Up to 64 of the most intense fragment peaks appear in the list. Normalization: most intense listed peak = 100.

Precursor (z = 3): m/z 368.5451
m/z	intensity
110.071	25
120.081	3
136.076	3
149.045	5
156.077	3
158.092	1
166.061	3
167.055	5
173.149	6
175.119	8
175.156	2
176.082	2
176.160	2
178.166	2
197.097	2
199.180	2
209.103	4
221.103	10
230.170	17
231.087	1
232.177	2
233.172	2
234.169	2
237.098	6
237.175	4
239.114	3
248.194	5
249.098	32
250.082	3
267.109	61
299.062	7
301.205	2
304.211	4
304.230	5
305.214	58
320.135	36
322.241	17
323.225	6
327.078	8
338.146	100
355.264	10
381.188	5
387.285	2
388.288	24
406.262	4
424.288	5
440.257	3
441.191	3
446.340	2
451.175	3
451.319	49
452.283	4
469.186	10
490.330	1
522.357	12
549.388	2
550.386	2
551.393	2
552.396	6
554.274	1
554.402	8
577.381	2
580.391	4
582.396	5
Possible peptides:
#1 EHAMLAK[+304.2071]: very likely, 95%
Modifications: a TMTpro tag on K7; Chemical formula: C42[13C]7H83N11[15N]2O13S; Mass error: +0.5 ppm; Bonds covered: 5 of 6; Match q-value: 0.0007; Order not fixed by the main ion series: E1-H2
Labelled peaks:
110.071	25	immonium H
120.081	3	n/a
136.076	3	n/a
149.045	5	n/a
156.077	3	n/a
158.092	1	n/a
166.061	3	n/a
167.055	5	n/a
173.149	6	n/a
175.119	8	n/a
175.156	2	n/a
176.082	2	n/a
176.160	2	n/a
178.166	2	n/a
197.097	2	n/a
199.180	2	n/a
209.103	4	HA internal
221.103	10	n/a
230.170	17	n/a
231.087	1	n/a
232.177	2	n/a
233.172	2	n/a
234.169	2	n/a
237.098	6	n/a
237.175	4	n/a
239.114	3	a2
248.194	5	n/a
249.098	32	b2-H2O
250.082	3	n/a
267.109	61	b2
299.062	7	n/a
301.205	2	n/a
304.211	4	n/a
304.230	5	n/a
305.214	58	cleaved tag
320.135	36	b3-H2O
322.241	17	n/a
323.225	6	n/a
327.078	8	n/a
338.146	100	b3
355.264	10	n/a
381.188	5	n/a
387.285	2	n/a
388.288	24	n/a
406.262	4	n/a
424.288	5	n/a
440.257	3	n/a
441.191	3	a4
446.340	2	n/a
451.175	3	b4-H2O
451.319	49	y1
452.283	4	n/a
469.186	10	b4
490.330	1	n/a
522.357	12	y2
549.388	2	n/a
550.386	2	n/a
551.393	2	n/a
552.396	6	n/a
554.274	1	n/a
554.402	8	n/a
577.381	2	n/a
580.391	4	n/a
582.396	5	n/a

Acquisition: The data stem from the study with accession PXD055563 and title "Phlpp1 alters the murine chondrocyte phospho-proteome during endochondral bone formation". The biological material was derived from Mus musculus. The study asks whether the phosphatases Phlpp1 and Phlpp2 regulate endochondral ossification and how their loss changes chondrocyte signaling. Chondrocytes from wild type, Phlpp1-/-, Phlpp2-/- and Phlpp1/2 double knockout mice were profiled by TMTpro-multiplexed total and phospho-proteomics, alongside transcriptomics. Recorded for this sample: material: chondrocytes; extract: total protein (unenriched); fraction: 09. Protein digestion was performed with trypsin. For these measurements the instrument was Orbitrap Fusion Lumos.